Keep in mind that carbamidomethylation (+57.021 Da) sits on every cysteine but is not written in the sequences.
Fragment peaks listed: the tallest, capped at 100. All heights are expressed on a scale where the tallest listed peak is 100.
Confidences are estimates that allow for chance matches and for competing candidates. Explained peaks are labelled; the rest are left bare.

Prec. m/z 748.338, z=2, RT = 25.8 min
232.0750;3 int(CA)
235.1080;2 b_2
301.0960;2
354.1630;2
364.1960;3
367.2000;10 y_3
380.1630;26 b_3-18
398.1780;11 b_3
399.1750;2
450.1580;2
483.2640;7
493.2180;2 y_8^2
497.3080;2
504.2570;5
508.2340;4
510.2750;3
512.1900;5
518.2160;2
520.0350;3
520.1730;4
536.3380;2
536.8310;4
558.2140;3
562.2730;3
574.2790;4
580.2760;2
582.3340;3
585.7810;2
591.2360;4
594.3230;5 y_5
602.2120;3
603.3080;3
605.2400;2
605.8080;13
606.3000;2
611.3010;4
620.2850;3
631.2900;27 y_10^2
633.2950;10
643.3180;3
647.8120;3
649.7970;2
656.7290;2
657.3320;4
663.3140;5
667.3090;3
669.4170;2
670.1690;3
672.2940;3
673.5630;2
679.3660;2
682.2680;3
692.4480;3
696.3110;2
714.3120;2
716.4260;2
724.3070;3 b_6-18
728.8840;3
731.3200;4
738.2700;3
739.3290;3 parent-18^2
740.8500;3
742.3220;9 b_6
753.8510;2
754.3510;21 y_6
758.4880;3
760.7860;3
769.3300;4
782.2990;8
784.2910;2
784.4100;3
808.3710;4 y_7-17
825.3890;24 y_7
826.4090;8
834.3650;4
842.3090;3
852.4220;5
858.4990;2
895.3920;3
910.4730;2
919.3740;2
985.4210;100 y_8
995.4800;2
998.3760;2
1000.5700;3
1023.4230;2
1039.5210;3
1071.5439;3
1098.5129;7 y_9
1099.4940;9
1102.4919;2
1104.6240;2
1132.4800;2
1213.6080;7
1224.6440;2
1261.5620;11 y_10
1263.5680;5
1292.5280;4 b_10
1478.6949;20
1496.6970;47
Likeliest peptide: FSYICACQVYGK 0.99
Mods: only the fixed ones | Elemental formula: C67H98N16O19S2 | Neutral mass: 1494.661 Da | Residues the ladder does not order: F1-S2, Q8-V9, G11-K12

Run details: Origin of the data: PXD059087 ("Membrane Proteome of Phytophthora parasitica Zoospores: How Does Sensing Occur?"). The sample material stems from Phytophthora nicotianae. Flagella and cell bodies separated, membrane proteins enriched (Mem-PER kit), SDS-PAGE gel bands trypsin-digested, C18 desalted; nanoElute C18 Aurora column, timsTOF Pro, positive DDA-PASEF, PEAKS label-free quantification. Recorded for this sample: material: zoospore cell body membrane fraction; time: zoospore stage; medium: V8 liquid medium, then 2% water agar for 7 days, zoospores released in water; extract: membrane-enriched (Mem-PER), SDS-PAGE gel band in-gel tryptic digest. Digestion protease: trypsin. Acquisition was done on timsTOF Pro.